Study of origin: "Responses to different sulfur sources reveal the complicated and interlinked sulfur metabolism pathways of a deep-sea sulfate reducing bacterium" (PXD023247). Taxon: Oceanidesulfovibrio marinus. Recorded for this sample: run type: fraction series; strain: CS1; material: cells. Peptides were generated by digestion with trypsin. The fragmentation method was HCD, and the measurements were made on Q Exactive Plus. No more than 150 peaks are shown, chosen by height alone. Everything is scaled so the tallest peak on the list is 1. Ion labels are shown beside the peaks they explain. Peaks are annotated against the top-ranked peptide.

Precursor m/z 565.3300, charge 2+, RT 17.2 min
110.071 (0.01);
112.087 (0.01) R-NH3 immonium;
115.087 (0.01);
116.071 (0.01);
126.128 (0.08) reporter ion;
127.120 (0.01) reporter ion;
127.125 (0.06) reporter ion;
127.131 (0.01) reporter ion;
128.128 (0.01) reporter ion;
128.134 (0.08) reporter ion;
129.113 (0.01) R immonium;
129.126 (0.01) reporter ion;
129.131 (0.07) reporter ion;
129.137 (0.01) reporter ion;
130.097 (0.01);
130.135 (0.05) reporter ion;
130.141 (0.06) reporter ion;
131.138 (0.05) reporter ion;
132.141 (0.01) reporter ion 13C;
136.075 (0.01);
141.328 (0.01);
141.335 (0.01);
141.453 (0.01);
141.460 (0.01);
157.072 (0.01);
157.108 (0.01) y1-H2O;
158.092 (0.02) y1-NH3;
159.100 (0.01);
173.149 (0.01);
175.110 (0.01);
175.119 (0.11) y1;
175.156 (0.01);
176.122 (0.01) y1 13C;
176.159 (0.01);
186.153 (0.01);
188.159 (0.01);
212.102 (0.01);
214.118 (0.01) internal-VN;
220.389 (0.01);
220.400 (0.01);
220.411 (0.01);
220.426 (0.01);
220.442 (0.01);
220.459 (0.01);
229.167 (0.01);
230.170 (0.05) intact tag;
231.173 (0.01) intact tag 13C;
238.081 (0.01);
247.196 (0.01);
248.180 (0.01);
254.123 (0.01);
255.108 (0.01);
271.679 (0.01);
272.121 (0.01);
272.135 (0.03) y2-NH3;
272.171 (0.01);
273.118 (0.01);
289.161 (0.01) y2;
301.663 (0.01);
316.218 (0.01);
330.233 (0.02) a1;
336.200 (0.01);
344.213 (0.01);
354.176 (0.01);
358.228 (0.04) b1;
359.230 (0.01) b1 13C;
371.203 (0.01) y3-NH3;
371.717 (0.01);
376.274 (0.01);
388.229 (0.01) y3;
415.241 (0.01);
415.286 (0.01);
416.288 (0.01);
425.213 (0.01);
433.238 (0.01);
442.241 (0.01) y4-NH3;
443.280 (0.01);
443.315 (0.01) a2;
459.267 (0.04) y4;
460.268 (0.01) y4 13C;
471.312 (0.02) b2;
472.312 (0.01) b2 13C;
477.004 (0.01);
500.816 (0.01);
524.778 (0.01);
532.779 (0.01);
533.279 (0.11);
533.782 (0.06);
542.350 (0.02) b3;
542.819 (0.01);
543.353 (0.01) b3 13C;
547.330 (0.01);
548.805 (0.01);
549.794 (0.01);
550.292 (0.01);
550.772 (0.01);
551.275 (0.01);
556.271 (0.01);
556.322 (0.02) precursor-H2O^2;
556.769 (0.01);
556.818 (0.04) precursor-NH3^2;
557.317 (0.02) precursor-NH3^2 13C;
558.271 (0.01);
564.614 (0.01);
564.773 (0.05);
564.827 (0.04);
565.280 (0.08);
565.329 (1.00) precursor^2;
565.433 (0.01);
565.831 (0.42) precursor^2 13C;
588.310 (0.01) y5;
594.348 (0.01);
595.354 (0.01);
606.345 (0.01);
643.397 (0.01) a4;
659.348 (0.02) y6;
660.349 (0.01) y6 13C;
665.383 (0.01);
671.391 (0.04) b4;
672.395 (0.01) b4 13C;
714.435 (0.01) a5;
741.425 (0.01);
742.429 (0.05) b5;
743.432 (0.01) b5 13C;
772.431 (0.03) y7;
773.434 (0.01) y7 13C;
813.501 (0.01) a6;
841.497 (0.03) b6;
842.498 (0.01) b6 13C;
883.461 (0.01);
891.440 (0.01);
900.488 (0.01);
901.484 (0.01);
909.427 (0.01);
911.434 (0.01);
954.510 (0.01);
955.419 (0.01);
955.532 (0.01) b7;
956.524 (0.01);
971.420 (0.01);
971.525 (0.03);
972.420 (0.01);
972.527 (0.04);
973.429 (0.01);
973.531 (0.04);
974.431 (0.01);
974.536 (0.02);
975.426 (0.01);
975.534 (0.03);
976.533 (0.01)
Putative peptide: [TMT6plex]-QLAEAVNR, secure
Mods: a TMT 6/10/11-plex tag on the N-terminus; Formula: C45[13C]4H85N14[15N]O15; Monoisotopic mass: 1128.6454 Da; Error: +0.0 ppm; Intensity explained: 75%; Bond coverage: 7 of 7; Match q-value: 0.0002; Neutral mass: 1128.645 Da